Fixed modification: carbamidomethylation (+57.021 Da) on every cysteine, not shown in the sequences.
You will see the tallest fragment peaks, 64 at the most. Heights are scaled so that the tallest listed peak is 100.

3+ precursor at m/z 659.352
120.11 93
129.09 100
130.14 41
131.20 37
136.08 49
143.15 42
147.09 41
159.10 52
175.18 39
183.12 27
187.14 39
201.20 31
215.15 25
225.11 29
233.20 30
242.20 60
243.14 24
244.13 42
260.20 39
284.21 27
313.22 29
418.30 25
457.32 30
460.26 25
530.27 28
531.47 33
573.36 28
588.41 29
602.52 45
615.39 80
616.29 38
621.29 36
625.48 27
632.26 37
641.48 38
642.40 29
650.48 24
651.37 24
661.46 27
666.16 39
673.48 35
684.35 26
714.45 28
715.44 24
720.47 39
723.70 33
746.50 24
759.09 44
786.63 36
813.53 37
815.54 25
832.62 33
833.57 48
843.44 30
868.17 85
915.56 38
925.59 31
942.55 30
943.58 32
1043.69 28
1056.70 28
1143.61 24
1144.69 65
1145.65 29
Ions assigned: y1 (175.18) | y3 (418.30) | y5 (602.52) | y6 (673.48) | y7 (786.63) | y8 (915.56) | y9 (1043.69) | y10 (1144.69) | y12^2+ (666.16) | y14^2+ (759.09) | y15^2+ (832.62) | y16^2+ (868.17) | b2 (242.20) | b3 (313.22) | b4 (460.26) | b2-NH3 (225.11) | y4 or b10^2+ (531.47) | b14-H2O^2+ or y13-H2O^2+ (714.45) | y13^2+ or b14^2+ (723.70) | immonium F (120.11) | y10 isotope (1145.65)
Candidates, best first:
1. LQAFADSVTQELAAIKDR (very strong)
Bonds covered: 12 of 17; Precursor neutral mass: 1975.034 Da

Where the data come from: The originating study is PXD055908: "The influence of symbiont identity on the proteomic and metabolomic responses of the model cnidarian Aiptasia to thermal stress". The sample was prepared from Exaiptasia diaphana. Recorded for this sample: material: host tissue fraction (symbionts removed). Proteolytic enzyme: trypsin. Instrument: Orbitrap Fusion Lumos, HCD. Fragments were measured at unit resolution, so match them within 0.5 m/z.